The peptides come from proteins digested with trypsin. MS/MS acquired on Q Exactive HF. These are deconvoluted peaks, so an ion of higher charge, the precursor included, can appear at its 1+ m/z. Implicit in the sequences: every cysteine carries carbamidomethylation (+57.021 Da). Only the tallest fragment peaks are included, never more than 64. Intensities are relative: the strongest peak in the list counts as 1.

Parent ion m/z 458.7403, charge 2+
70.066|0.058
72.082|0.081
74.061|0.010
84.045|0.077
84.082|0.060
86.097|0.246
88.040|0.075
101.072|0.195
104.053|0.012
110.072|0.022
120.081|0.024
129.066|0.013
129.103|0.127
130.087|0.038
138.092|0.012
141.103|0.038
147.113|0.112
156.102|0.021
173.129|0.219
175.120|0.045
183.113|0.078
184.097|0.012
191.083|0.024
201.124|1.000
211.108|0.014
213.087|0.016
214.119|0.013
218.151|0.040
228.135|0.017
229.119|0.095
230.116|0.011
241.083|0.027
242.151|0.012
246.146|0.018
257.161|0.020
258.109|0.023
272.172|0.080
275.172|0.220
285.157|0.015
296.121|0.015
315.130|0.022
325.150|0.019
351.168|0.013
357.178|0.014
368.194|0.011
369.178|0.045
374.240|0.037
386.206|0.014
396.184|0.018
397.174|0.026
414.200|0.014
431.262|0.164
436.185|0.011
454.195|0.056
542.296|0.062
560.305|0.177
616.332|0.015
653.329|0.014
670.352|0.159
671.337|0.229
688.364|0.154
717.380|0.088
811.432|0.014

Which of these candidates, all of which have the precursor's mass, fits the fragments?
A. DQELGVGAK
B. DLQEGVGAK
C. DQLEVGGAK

Final answer: B, DLQEGVGAK.

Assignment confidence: 0.99
Peak identities: {"72.08": "imm. V", "84.05": "imm. E-H2O", "84.08": "imm. K-NH3", "86.10": "imm. L/I", "88.04": "a1", "101.07": "imm. Q", "129.07": "int. GA", "129.10": "y1-H2O", "130.09": "y1-NH3", "147.11": "y1", "201.12": "a2", "211.11": "b2-H2O", "214.12": "int. GVG", "218.15": "y2", "228.14": "int. VGA", "229.12": "b2", "230.12": "int. QE-CO", "242.15": "int. LQ", "257.16": "y3-H2O", "258.11": "int. QE", "275.17": "y3", "285.16": "int. GVGA", "315.13": "int. QEG", "357.18": "b3", "374.24": "y4", "414.20": "int. QEGV", "431.26": "y5", "542.30": "y6-H2O", "560.31": "y6", "670.35": "y7-H2O", "671.34": "y7-NH3", "688.36": "y7"}